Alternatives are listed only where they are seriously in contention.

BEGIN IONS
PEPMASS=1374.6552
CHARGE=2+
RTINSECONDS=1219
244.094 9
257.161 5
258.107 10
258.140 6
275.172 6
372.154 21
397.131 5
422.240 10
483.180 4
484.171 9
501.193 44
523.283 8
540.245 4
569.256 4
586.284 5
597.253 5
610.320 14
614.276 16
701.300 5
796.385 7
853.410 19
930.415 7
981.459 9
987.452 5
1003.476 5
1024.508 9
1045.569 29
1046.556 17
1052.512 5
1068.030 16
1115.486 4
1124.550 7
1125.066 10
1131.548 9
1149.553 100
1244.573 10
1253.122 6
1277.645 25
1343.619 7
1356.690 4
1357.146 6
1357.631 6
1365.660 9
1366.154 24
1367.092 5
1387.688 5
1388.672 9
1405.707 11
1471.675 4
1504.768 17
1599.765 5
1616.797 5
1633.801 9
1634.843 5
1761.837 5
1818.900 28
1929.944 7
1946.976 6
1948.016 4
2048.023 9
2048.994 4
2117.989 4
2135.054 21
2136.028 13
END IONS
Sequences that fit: {"NEQEISTQGQEVQKPAQGGESTFQK": "99%"}
Molecular formula: C114H182N34O45 | Error: -1.4 ppm | Matched intensity: 82% | Backbone bonds with an ion: 21 of 24 | Neutral mass: 2747.296 Da | Stretches of unproven order: N1-E2, G19-E20, Q24-K25
Fragment assignments: b2 (244.09), y2-H2O (257.16), int EQ (258.11), y2-NH3 (258.14), y2 (275.17), b3 (372.15), y3 (422.24), b4-H2O (483.18), b4-NH3 (484.17), b4 (501.19), y4 (523.28), int PAQGGE (540.25), a5 (586.28), b5-NH3 (597.25), y5 (610.32), b5 (614.28), b6 (701.30), y7 (796.39), y8 (853.41), b8 (930.42), y9 (981.46), b9 (987.45), y19++ (1024.51), y10 (1052.51), y20++ (1068.03), b10 (1115.49), y21++ (1124.55), y11-H2O (1131.55), y11 (1149.55), y23++ (1253.12), y12 (1277.65), b12 (1343.62), precursor-H2O++ (1365.66), precursor-NH3++ (1366.15), y13-H2O (1387.69), y13-NH3 (1388.67), y13 (1405.71), b13 (1471.68), y14 (1504.77), b14 (1599.77), y15-NH3 (1616.80), y15 (1633.80), y17 (1818.90), y18-NH3 (1929.94), y18 (1946.98), y19 (2048.02), y20-NH3 (2117.99), y20 (2135.05)

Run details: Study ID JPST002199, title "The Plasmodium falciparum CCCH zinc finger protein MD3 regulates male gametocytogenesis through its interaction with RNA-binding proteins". The study asks how the CCCH zinc finger protein MD3 controls male gametocyte development in Plasmodium falciparum. Proximity labelling (BioID) of MD3 in gametocytes, followed by mass spectrometry of the biotinylated proteins, was used to map its interaction network. The digest was prepared with trypsin. These are HCD spectra.